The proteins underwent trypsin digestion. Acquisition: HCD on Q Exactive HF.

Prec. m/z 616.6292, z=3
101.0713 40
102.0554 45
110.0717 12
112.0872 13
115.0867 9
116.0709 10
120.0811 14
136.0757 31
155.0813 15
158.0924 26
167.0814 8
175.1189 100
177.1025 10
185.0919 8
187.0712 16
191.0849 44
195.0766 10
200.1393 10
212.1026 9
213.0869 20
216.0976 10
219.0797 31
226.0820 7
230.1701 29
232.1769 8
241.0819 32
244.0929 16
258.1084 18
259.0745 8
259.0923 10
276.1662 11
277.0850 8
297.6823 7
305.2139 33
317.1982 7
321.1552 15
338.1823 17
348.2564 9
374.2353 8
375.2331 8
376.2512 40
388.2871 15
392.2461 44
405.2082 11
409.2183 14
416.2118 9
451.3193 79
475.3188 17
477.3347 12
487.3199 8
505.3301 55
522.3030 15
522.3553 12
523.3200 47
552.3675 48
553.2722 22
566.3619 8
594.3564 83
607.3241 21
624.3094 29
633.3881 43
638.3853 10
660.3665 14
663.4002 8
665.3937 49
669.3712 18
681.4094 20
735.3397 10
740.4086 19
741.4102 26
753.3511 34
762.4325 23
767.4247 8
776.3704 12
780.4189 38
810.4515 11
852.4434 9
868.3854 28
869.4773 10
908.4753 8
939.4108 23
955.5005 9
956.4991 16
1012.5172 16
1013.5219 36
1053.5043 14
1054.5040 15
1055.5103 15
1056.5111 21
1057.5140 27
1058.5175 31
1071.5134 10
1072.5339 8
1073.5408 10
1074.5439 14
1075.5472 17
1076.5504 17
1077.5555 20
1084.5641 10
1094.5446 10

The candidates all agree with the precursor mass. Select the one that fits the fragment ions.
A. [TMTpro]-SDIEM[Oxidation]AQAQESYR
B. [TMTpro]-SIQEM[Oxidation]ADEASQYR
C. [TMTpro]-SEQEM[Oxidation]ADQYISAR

B = [TMTpro]-SIQEM[Oxidation]ADEASQYR. The b and y ions that match come to 4 for A, 11 for B and 2 for C.

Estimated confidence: 99%
Assigned peaks: y1 = 175.12, b2 = 505.33, imm. E = 102.06, b1 = 392.25, b3 = 633.39, imm. Q = 101.07, y6 = 753.35, tag ion = 305.21, imm. Y = 136.08, y5 = 624.31, y7 = 868.39, y1-NH3 = 158.09, b4 = 762.43, y8 = 939.41, y4 = 553.27, y2 = 338.18, y2-NH3 = 321.16, imm. R-NH3 = 112.09, a2 = 477.33, y6-H2O = 735.34, b2-H2O = 487.32
Likely interfering peptide: [TMTpro]-AFAADQEEETK[TMTpro] (3+, m/z 616.33): y1 = 451.32, b2 = 523.32, y2 = 552.37, b3 = 594.36, b4 = 665.39, y3 = 681.41, b5 = 780.42, y4 = 810.45, b6 = 908.48